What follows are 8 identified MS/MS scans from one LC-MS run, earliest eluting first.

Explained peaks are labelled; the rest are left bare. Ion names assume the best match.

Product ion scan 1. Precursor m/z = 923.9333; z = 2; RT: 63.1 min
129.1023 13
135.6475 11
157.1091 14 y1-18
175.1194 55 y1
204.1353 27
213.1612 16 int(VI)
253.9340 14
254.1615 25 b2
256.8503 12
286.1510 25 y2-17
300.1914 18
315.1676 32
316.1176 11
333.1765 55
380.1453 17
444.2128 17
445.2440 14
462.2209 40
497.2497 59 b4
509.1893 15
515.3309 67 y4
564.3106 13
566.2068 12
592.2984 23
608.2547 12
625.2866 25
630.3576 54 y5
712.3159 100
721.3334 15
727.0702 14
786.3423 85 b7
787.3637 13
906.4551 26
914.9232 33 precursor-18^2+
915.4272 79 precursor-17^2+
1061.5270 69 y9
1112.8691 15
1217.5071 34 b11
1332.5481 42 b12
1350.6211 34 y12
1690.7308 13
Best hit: RPQDSSDTQSDDVIQR [90%]
Calculated monoisotopic mass: 1845.8453 Da; Organism: Mus musculus; Measured neutral mass: 1845.852 Da

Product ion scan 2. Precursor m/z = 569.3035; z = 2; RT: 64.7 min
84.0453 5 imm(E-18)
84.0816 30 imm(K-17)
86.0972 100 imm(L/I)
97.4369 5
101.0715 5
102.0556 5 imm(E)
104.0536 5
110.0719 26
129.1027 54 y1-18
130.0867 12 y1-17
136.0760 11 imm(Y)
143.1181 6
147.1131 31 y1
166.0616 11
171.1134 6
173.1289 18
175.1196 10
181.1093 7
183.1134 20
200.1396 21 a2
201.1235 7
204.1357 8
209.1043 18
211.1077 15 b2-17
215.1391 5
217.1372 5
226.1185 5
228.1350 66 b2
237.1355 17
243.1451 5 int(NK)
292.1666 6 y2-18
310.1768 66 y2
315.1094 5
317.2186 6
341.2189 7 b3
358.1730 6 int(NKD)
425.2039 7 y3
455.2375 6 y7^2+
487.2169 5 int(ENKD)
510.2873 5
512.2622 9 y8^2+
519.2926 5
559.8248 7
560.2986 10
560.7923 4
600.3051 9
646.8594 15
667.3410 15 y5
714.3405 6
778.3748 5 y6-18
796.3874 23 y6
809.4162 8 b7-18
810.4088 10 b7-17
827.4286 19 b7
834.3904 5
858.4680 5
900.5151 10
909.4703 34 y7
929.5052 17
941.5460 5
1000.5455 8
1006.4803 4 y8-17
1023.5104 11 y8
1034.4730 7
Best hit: LNLENKDYK via the M+1 peak [90%]
Calculated monoisotopic mass: 1135.5873 Da; Measured neutral mass: 1136.592 Da (M+1 peak)

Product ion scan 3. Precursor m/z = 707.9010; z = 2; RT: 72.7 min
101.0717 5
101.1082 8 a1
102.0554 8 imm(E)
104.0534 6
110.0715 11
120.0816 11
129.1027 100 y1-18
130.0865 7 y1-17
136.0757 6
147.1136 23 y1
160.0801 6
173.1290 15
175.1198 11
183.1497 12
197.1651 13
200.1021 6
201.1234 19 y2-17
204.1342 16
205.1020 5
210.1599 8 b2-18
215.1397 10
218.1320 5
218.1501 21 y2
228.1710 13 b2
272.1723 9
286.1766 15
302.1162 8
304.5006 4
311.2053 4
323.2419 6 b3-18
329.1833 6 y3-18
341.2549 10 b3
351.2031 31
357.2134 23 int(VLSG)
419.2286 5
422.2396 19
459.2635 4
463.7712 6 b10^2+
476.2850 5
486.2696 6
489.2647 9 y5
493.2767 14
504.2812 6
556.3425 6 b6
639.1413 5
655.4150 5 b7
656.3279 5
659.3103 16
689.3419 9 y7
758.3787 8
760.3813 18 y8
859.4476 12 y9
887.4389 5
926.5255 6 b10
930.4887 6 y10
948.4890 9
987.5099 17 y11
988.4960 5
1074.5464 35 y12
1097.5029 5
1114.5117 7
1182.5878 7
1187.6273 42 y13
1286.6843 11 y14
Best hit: KVLSGAVAAEAAEAK [99%]
Calculated monoisotopic mass: 1413.7827 Da; Organism: Mus musculus; Measured neutral mass: 1413.787 Da

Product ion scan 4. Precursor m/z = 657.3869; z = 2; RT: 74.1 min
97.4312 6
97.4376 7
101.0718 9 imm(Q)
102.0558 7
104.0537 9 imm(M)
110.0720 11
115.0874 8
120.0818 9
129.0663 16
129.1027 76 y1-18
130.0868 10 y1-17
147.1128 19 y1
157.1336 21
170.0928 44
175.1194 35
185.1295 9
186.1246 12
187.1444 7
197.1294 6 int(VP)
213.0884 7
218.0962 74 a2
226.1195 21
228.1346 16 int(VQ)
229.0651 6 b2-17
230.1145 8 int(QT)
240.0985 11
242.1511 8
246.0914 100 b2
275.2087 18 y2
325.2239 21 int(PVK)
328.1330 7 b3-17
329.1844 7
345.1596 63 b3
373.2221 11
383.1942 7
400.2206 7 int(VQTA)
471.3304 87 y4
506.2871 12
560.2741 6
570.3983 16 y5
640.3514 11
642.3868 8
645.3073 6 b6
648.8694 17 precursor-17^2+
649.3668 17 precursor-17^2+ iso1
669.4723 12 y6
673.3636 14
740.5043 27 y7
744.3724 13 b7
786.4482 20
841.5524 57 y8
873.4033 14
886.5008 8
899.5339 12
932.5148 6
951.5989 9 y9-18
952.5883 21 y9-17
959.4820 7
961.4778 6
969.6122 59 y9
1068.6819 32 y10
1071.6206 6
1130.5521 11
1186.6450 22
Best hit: NMVQTAVVPVKK [99%]
Calculated monoisotopic mass: 1312.7537 Da; Organism: Mus musculus; Measured neutral mass: 1312.759 Da
Likely co-fragmented peptide: AISGLEQDQPTR (2+, m/z 657.84): y1 = 175.12, b2 = 185.13, b4 = 329.18, y3 = 373.22, y7 = 873.40, y10 = 1130.55

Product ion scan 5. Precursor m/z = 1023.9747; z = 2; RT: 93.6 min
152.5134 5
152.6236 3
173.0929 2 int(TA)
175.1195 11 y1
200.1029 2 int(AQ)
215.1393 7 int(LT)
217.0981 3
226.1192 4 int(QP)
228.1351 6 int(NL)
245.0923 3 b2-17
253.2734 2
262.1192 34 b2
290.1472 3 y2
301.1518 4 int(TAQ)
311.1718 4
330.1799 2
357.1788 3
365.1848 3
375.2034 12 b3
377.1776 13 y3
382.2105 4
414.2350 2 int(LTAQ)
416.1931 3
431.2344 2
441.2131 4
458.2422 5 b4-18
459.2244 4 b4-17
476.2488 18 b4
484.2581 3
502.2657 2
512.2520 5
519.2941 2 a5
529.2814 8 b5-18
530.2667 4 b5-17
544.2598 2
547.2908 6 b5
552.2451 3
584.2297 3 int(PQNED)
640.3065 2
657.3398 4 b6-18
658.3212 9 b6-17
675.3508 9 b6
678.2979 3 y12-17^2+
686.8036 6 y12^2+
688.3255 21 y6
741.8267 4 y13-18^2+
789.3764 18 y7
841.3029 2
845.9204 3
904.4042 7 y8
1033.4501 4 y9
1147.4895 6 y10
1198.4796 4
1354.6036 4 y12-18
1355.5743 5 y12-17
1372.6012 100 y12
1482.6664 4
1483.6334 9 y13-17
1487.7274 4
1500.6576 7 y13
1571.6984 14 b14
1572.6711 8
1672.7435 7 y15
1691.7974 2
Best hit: FNLTAQPQNEDTPDVSDR [99%]
Calculated monoisotopic mass: 2045.9290 Da; Organism: Mus musculus; Measured neutral mass: 2045.935 Da

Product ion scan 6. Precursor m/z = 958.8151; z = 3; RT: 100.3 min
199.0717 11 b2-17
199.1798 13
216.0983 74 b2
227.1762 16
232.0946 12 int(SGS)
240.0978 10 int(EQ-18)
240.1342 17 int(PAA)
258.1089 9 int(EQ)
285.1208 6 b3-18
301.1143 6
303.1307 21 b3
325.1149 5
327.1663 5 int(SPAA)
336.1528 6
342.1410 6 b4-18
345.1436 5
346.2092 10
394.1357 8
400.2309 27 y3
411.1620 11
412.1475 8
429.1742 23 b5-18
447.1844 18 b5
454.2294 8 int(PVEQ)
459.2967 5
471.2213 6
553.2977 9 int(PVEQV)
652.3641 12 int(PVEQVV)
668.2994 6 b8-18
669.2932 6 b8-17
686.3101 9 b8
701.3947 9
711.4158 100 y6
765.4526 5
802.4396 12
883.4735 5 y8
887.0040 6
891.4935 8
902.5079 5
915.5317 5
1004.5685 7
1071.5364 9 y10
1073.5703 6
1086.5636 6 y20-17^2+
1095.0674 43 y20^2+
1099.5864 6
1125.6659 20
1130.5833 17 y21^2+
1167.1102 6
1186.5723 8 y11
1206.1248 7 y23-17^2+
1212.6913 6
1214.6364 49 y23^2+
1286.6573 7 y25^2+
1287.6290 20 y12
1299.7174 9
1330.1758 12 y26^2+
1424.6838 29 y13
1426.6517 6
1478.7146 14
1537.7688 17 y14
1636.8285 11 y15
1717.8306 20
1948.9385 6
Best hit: SQSGSPAAPVEQVVIHTDTSGDPTLPQR [99%]
Calculated monoisotopic mass: 2873.4155 Da; Organism: Mus musculus; Measured neutral mass: 2873.423 Da

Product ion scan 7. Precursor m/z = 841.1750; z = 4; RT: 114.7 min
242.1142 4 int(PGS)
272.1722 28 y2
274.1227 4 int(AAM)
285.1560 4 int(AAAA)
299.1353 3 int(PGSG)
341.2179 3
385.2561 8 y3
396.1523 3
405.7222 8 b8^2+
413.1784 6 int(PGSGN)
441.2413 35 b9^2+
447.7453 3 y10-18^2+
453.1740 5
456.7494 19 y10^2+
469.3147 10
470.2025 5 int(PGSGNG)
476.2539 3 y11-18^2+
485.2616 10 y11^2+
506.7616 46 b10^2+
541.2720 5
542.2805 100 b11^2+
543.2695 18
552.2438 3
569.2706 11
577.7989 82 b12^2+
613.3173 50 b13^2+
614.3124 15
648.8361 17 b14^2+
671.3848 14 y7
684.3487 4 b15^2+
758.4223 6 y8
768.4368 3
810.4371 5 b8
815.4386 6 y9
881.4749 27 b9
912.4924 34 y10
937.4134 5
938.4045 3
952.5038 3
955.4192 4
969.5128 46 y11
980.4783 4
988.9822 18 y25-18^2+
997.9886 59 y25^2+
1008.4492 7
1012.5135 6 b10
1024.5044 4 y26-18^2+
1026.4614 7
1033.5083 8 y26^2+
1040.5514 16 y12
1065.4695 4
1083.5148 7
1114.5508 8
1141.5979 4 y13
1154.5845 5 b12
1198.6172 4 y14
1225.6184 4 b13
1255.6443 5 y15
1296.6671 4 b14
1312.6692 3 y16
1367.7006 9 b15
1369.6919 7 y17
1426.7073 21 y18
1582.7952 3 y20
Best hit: [+42.0106]-AASKPIEAAMAAAAAPGSGNGVGGGGGTAGPGSGAGTLPR [99%]
Calculated monoisotopic mass: 3360.6481 Da; Measured neutral mass: 3360.671 Da

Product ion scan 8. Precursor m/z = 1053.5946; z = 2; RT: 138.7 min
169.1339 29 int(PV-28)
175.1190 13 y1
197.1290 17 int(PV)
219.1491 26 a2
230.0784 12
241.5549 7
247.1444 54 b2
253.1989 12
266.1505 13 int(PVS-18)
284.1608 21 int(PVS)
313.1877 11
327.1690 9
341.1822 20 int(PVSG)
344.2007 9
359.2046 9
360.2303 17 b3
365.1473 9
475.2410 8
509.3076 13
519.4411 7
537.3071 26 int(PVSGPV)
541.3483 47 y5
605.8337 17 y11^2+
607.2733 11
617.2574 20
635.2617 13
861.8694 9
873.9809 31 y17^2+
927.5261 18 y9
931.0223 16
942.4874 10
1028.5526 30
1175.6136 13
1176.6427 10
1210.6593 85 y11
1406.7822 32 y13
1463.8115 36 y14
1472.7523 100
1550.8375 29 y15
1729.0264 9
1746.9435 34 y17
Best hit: FVLPVSGPVPWGTEVPGVIR [90%]
Calculated monoisotopic mass: 2105.1673 Da; Organism: Mus musculus; Measured neutral mass: 2105.175 Da

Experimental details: Species sampled: Mus musculus. The study asks how L-2-hydroxyglutarate made by the testis-specific lactate dehydrogenase C affects centromeres and heterochromatin during male meiosis. This dataset compares whole-cell proteomes of FACS-sorted leptotene/zygotene cells with pachytene/diplotene/diakinesis germ cells from reporter mouse testes, with five to six replicates per stage. FACS-sorted germ cells lysed in 5% SDS, reduced, alkylated, trypsin digested on S-Trap, StageTip desalted; nanoLC C18 120-min gradient, Q Exactive Plus data-dependent HCD top15, label-free quantification. Proteolysis: trypsin. Fragmentation: HCD; instrument: Q Exactive Plus.